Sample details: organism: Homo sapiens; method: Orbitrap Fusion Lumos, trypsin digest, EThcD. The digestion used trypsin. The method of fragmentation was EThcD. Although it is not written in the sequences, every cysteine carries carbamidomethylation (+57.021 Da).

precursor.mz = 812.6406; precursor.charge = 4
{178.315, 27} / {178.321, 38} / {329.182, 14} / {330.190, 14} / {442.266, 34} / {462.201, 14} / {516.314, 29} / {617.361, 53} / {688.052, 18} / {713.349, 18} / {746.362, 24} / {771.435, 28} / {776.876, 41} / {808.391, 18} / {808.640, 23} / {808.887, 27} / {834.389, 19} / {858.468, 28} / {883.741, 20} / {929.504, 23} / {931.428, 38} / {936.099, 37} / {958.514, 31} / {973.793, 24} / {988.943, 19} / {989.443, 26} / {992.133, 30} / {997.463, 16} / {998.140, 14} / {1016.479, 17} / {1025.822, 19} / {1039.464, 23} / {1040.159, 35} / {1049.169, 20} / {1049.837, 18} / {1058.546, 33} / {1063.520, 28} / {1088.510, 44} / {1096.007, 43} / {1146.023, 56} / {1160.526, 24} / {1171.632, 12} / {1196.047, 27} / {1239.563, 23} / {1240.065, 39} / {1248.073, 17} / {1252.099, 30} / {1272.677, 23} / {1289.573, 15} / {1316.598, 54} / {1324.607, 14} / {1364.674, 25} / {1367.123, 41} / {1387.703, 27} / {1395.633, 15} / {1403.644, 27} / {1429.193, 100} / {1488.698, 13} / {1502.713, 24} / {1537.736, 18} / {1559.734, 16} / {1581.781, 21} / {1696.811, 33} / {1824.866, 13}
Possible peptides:
* SLGAIGTGPSAELTDHGDQSYTDLVKPEM[Oxidation]NK | high
Formula: C137H219N37O52S | Theoretical neutral mass: 3246.5351 Da | Error: -0.5 ppm | Bonds covered: 23 of 30 | Neutral mass: 3246.533 Da | Stretches of unproven order: S1-L2, G8-P9, H16-G17, S20-T22, L24-V25, K26-P27
Labelled peaks: 329.182 = b_4, 442.266 = b_5, 516.314 = c_6, 617.361 = c_7, 746.362 = z_6, 771.435 = c_9, 776.876 = z_13^2, 808.391 = precursor-NH3^4, 808.640 = precursor-NH3^4 13C, 808.887 = precursor-NH3^4 13C2, 834.389 = z_14^2, 858.468 = c_10, 929.504 = c_11, 931.428 = z_16^2, 936.099 = y_26^3, 958.514 = z_8, 973.793 = y_27^3, 988.943 = z_17^2, 989.443 = z_17^2 13C, 992.133 = z_28^3, 997.463 = y_28^3, 1016.479 = y_29^3, 1039.464 = z_18^2, 1040.159 = c_30^3, 1058.546 = c_12, 1088.510 = c_22^2, 1096.007 = z_19^2, 1146.023 = c_23^2, 1160.526 = z_20^2, 1171.632 = c_13, 1196.047 = z_21^2, 1239.563 = z_22^2, 1240.065 = z_22^2 13C, 1252.099 = c_25^2, 1272.677 = c_14, 1316.598 = z_24^2, 1324.607 = y_24^2, 1364.674 = c_27^2, 1367.123 = z_25^2, 1387.703 = c_15, 1395.633 = z_26^2, 1403.644 = y_26^2, 1429.193 = c_28^2, 1502.713 = c_29^2, 1559.734 = c_30^2, 1581.781 = c_17, 1696.811 = c_18, 1824.866 = c_19